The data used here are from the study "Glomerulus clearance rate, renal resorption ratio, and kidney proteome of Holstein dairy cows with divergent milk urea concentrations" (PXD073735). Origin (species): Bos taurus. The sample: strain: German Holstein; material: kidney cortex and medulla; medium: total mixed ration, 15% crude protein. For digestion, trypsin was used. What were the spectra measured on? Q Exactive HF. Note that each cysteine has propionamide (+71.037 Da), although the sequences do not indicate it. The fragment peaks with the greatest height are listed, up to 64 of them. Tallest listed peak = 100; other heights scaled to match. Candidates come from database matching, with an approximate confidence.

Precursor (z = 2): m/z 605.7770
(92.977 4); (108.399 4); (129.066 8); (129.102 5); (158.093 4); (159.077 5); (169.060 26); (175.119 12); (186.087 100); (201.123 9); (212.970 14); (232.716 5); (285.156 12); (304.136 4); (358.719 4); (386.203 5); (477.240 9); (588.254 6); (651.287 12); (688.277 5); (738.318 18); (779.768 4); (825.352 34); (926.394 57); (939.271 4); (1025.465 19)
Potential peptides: {"GQVTSSCSSQR": 0.99}
Chemical formula: C45H79N17O20S
Calculated mass: 1209.5408 Da
Precursor error: -1.1 ppm
Cleavages seen: 7 of 10
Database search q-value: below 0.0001
Source protein: PGM2L1 protein (PGM2L1, A5PKH8)
Residues: 119-129
Observed mass: 1209.539 Da
Stretches of unproven order: G1-Q2, S8-Q10
Identified fragments: 175.12 = y1+, 477.24 = y4+, 651.29 = y5+, 738.32 = y6+, 825.35 = y7+, 926.39 = y8+, 1025.47 = y9+, 186.09 = b2+, 285.16 = b3+, 386.20 = b4+, 169.06 = b2-NH3+, 158.09 = a2+, 201.12 = internal VT